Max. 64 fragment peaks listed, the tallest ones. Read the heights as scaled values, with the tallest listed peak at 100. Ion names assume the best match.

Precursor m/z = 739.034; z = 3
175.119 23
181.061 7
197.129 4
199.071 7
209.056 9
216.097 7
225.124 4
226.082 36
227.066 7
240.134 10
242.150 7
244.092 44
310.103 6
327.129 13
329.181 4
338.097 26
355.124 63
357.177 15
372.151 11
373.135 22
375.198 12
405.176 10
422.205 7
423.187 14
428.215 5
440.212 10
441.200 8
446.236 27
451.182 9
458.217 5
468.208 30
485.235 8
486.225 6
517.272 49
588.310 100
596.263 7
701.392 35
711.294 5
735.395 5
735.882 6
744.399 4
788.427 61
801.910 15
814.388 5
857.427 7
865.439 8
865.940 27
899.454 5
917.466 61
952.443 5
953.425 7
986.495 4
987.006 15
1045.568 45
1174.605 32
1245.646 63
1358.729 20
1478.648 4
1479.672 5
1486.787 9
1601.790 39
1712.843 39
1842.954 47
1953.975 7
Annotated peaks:
m/z 175.12: y1+ +R
m/z 375.20: y3+ +AE
m/z 446.24: y4+ +A
m/z 517.27: y5+ +A
m/z 588.31: y6+ +A
m/z 701.39: y7+ +I
m/z 788.43: y8+ +S
m/z 917.47: y9+ +E
m/z 1045.57: y10+ +K
m/z 1174.61: y11+ +E
m/z 1245.65: y12+ +A
m/z 1358.73: y13+ +I
m/z 1486.79: y14+ +Q
m/z 865.44: y16++ +QD
m/z 1842.95: y17+ +L
m/z 986.50: y18++ +E
m/z 244.09: b2+ +EN
m/z 373.14: b3+ +E
m/z 486.23: b4+ +L
m/z 814.39: b14++
m/z 899.45: y9-H2O+
m/z 1712.84: y16-NH3+
m/z 1953.98: y18-H2O+
m/z 226.08: b2-H2O+
m/z 227.07: b2-NH3+
m/z 355.12: b3-H2O+
m/z 468.21: b4-H2O+
m/z 596.26: b5-H2O+
m/z 711.29: b6-H2O+
m/z 952.44: b8-H2O+
m/z 953.43: b8-NH3+
m/z 216.10: a2+
m/z 242.15: int(LQ)
m/z 329.18: int(AEK)
m/z 357.18: int(NEL)
m/z 372.15: int(QDQ)
m/z 428.22: int(DQIA)
m/z 485.24: int(NELQ)
Match: ENELQDQIAEKESIAAAAER
Match confidence: 99%
Chemical formula: C91H151N27O37
Monoisotopic mass: 2214.0764 Da
Matched intensity: 77%
Source protein: Kinesin-like protein (SMACR_04781, A0A8S9A8R2)
Position in protein: 441-460
Precursor neutral mass: 2214.080 Da

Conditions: This one is from Sordaria macrospora. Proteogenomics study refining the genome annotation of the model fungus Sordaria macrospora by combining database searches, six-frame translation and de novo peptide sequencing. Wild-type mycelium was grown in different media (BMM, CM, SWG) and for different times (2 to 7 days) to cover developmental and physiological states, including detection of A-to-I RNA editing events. Sample details: strain: R19027 (wild type); genotype: wild type; genome: PRJNA391581; material: mycelium; time: 7 days; medium: BMM liquid medium; method: trypsin digestion, pH 8. The proteins had been digested by trypsin.